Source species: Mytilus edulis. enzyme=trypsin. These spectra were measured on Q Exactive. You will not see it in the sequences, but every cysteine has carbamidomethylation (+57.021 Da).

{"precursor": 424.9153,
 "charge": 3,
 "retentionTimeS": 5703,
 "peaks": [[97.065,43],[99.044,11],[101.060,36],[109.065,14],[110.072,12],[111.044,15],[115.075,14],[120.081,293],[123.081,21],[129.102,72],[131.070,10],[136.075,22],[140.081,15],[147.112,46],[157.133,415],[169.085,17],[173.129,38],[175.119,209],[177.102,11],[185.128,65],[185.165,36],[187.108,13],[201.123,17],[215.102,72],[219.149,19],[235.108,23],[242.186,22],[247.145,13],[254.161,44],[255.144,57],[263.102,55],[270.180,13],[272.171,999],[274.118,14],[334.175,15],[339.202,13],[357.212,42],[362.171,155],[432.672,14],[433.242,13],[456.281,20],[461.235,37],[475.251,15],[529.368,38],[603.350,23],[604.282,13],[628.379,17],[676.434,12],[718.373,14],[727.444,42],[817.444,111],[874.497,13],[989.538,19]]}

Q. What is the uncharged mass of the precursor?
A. Evaluating 3 × (m/z − 1.00728) gives 1271.724 Da.

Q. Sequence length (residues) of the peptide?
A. The peptide is 11 residues long.

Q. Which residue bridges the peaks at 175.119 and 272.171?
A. Gap: 97.052 | Match: proline (P) | Residue mass: 97.053

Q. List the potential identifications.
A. AIVDFVLKDPR (firm, 99%)

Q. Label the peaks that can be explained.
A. y2 at 272.171, a2 at 157.133, immonium F at 120.081, y1 at 175.119, int VDF at 362.171, int VD at 215.102, b2 at 185.128, y2-NH3 at 255.144, int DF at 263.102, y2-H2O at 254.161, y6 at 727.444, int LKD at 357.212, int VDFV at 461.235, int DF-CO at 235.108, int LK at 242.186, int VLKD at 456.281, int FV-CO at 219.149, y8 at 989.538, y5 at 628.379, int IVDF at 475.251, int VD-CO at 187.108, int FV at 247.145